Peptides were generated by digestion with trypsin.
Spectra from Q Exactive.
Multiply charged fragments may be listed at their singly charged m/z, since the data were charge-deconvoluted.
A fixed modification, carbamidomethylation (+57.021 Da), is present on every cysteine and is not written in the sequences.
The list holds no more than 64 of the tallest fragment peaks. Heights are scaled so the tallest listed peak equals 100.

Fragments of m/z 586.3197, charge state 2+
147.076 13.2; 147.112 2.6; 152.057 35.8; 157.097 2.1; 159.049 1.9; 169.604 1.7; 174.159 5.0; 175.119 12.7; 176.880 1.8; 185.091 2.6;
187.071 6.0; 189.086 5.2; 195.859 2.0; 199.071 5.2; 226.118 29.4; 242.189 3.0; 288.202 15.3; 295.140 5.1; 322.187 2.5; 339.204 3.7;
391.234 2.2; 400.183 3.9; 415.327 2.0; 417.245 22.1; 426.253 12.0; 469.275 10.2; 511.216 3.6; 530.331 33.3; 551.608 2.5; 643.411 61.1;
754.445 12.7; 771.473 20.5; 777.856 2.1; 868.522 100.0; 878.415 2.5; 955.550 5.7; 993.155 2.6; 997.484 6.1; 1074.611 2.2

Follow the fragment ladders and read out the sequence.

The 2+ precursor ion, m/z 586.3197, has neutral mass 1170.625 Da.

In the y series, reading runs from the C-terminus and begins at water plus a proton (19.018):
y1 175.119: +156.101 = R
y2 288.202: +113.083 = L/I
y3 417.245: +129.043 = E
y4 530.331: +113.086 = L/I
y5 643.411: +113.080 = L/I
y6 771.473: +128.062 = Q
y7 868.522: +97.049 = P
y8 955.550: +87.028 = S
MH+ minus the last y ion: 216.08 = a gap that may be D + T, or E + S (this step gives no order)

What the steps support is <216.08>SPQLLELR; they leave the rest open. L is written for L/I.

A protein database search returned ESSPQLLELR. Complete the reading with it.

Gap 216.08 -> ES (216.075)
The peptide's calculated mass is 1170.624 Da.

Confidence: 99%
Assignments: internal-SP-CO = 157.097; y1 = 175.119; internal-SP = 185.091; a2 = 189.086; b2-H2O = 199.071; internal-PQ = 226.118; y2 = 288.202; internal-PQL = 339.204; internal-SSPQ = 400.183; y3 = 417.245; y7-NH3^2 = 426.253; y8-H2O^2 = 469.275; b5-H2O = 511.216; y4 = 530.331; y5 = 643.411; y6-NH3 = 754.445; y6 = 771.473; y7 = 868.522; y8 = 955.550